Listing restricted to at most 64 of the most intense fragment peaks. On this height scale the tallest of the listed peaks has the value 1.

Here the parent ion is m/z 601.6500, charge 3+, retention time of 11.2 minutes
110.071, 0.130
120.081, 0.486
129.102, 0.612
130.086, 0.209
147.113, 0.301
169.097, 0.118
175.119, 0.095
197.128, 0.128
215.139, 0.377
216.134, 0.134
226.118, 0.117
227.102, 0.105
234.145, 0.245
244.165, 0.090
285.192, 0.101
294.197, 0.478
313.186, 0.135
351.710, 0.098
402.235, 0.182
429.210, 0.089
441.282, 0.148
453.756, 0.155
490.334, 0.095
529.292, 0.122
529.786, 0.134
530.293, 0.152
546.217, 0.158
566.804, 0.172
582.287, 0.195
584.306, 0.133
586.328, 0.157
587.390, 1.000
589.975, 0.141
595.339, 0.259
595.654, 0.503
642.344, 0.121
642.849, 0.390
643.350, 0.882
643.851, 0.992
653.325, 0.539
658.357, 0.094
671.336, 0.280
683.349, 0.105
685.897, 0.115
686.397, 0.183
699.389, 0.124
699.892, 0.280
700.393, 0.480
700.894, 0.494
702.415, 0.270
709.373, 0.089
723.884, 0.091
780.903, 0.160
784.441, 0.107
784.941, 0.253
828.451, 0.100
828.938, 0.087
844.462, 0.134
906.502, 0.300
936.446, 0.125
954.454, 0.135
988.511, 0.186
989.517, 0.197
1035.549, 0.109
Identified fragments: imm. F at 120.081, y1-H2O at 129.102, y1-NH3 at 130.086, y1 at 147.113, int(AP) at 169.097, a2 at 215.139, int(SK) at 216.134, int(PE) at 227.102, y5-H2O++ at 285.192, y5++ at 294.197, int(PSK) at 313.186, y6++ at 351.710, int(NKDA) at 429.210, int(PSKK) at 441.282, y8++ at 453.756, y4 at 490.334, int(PEGFD) at 546.217, y10++ at 566.804, b5-H2O at 582.287, y5 at 587.390, b6-H2O at 653.325, b6 at 671.336, y6 at 702.415, y13++ at 723.884, y14++ at 780.903, y15-NH3++ at 828.938, y8 at 906.502, b9-H2O at 936.446, b9 at 954.454, y9 at 1035.549
Peptide candidates:
#1 ELNKDAPEGFDPSKKK | 0.99
Theoretical neutral mass: 1801.9210 Da | Explained intensity: 48% | Bonds covered: 10 of 15 | Species: Akkermansia muciniphila | Residues whose order the peaks leave open: E1-L2, K4-A6, S13-K15

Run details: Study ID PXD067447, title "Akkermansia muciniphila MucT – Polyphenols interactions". The sample derives from Akkermansia muciniphila ATCC BAA-835. The sample was digested using trypsin. Instrument used: Orbitrap Exploris 480. Fragmentation used: HCD.